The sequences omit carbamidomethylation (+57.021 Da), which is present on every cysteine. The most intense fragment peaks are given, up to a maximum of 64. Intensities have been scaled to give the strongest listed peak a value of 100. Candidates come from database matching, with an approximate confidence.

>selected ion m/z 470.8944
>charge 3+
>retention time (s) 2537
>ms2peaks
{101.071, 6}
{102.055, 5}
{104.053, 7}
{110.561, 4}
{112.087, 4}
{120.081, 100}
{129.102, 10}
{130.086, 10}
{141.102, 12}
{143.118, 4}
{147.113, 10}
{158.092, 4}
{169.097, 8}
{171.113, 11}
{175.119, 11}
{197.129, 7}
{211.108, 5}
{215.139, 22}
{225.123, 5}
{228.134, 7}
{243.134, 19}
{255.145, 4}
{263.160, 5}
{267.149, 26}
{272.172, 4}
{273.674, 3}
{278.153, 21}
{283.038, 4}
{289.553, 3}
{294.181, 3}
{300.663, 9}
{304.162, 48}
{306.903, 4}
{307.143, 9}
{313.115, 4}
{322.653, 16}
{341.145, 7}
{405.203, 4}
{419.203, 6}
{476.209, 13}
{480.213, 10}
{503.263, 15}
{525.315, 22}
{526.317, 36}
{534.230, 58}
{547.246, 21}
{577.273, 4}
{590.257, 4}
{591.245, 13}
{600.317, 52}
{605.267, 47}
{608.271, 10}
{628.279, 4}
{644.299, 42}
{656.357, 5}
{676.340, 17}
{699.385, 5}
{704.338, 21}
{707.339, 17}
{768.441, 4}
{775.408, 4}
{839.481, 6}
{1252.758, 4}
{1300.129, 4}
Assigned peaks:
imm. Q 101.071
imm. M 104.053
imm. R-17 112.087
imm. F 120.081
y1-18 129.102
y1-17 130.086
y1 147.113
y2 278.153
b3 419.203
y4 480.213
b4 534.230
a5 577.273
y5-18 590.257
y5-17 591.245
b5 605.267
y5 608.271
a6 676.340
b6 704.338
y6 707.339
Candidate peptides:
  RFDDAVVQSDMK [firm]
Chemical formula: C59H95N17O21S
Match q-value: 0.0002
Residues the ladder does not order: R1-D3, S9-D10

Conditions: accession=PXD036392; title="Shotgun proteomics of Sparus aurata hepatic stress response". Sample: Sparus aurata. Experimental condition: material: liver; trial: net handling; time: 45 days. The protease used was trypsin. MS instrument: Q Exactive.